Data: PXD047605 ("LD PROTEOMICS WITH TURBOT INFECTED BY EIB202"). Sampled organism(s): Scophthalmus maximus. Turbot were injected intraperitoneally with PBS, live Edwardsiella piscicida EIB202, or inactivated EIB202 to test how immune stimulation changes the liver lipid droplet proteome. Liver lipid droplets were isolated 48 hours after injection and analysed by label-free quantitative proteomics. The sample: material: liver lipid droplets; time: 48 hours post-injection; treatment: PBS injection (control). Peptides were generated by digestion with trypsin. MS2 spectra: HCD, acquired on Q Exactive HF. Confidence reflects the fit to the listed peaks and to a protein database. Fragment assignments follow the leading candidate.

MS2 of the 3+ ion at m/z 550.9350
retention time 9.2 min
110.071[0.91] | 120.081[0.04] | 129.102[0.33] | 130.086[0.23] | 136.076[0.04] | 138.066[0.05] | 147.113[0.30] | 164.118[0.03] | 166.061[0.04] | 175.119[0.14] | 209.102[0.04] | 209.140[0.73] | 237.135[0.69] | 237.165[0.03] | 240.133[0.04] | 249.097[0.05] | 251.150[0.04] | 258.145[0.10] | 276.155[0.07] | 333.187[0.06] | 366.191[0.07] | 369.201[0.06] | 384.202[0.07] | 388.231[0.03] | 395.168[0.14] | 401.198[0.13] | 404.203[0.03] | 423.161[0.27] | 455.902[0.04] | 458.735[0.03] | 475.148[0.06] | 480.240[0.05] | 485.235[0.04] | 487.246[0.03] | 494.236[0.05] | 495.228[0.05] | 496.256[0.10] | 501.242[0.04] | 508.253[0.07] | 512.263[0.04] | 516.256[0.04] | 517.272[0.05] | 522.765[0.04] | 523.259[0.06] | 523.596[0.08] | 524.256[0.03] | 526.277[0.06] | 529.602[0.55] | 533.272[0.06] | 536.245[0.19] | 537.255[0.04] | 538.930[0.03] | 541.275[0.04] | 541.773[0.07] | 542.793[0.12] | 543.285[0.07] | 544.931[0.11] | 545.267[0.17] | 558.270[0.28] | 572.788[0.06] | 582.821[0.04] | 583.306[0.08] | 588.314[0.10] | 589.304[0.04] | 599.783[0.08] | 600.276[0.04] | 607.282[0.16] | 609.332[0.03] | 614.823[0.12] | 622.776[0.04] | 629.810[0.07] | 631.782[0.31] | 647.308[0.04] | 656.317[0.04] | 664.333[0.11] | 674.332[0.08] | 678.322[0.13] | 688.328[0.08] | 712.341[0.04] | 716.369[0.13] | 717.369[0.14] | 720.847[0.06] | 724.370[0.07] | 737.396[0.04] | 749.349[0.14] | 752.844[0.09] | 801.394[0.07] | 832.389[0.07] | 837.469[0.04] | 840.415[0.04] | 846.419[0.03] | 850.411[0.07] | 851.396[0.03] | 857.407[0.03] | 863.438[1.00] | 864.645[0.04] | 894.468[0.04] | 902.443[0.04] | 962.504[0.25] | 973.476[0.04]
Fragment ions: 110.071 [imm(H)]; 529.602 [prec-CH4SO+++]; 129.102 [y1-H2O]; 631.782 [b12++]; 147.113 [y1]; 558.270 [b11++]; 423.161 [b4]; 130.086 [y1-NH3]; 536.245 [b5]; 545.267 [prec-NH3+++]; 607.282 [b6]; 749.349 [b8]; 395.168 [a4]; 401.198 [y6++]; 678.322 [b7]; 614.823 [y11++]; 544.931 [prec-H2O+++]; 664.333 [y5]; 258.145 [y2-H2O]; 752.844 [b14++]; 688.328 [b13++]; 801.394 [y6]; 508.253 [a5]; 276.155 [y2]; 832.389 [b9-H2O]; 850.411 [b9]; 369.201 [y6-CH4SO++]; 494.236 [b10++]; 455.902 [y12+++]; 647.308 [y5-NH3]; 902.443 [y7]; 485.235 [b10-H2O++]; 622.776 [b12-H2O++]; 522.765 [y9++]; 973.476 [y8]; 737.396 [y6-CH4SO]; 582.821 [y11-CH4SO++]; 487.246 [y8++]
Hits:
#1 [Gln->pyro-Glu]-QSSHLAAATHQM[Oxidation]IEK: 0.99
Modified residues: cyclisation to pyroglutamate on the N-terminus and oxidation on M12
Precursor error: +0.0 ppm
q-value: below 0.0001
Stretches of unproven order: Q1-S3
Looks chimeric with: HVFQAEVNR, charge 2, m/z 550.29; its peaks: 175.119 [y1]; 237.135 [b2]; 384.202 [b3]; 388.231 [y3]; 512.263 [b4]; 517.272 [y4]; 588.314 [y5]; 712.341 [b6]; 716.369 [y6]; 863.438 [y7]; 962.504 [y8]